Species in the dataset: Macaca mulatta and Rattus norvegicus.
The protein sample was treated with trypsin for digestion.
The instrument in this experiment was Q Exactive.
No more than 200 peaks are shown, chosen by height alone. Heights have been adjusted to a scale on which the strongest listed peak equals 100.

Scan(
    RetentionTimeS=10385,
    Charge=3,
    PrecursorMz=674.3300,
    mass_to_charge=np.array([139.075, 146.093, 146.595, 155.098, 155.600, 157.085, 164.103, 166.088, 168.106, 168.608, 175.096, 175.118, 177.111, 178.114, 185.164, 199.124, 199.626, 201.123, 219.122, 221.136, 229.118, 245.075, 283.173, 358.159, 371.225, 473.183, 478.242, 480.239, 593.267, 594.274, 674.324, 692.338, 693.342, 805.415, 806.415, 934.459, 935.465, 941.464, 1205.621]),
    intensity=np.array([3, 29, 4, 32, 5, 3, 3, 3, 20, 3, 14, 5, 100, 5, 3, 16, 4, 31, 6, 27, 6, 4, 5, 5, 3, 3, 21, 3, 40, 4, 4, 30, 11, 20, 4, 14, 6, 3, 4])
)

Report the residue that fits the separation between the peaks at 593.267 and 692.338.
The observed gap, 99.071, agrees with the residue mass of valine (V), 99.068.

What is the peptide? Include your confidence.
- DIEDELTTGLELVDSCIR (0.99)

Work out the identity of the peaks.
y1 175.118, a2 201.123, b2 229.118, b3 358.159, b4 473.183, y4 478.242, y5 593.267, y5+i 594.274, precursor^3 674.324, y6 692.338, y6+i 693.342, y7 805.415, y7+i 806.415, y8 934.459, y8+i 935.465, y11 1205.621

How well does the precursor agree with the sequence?
theoretical_mz=674.3296; error=+0.6 ppm.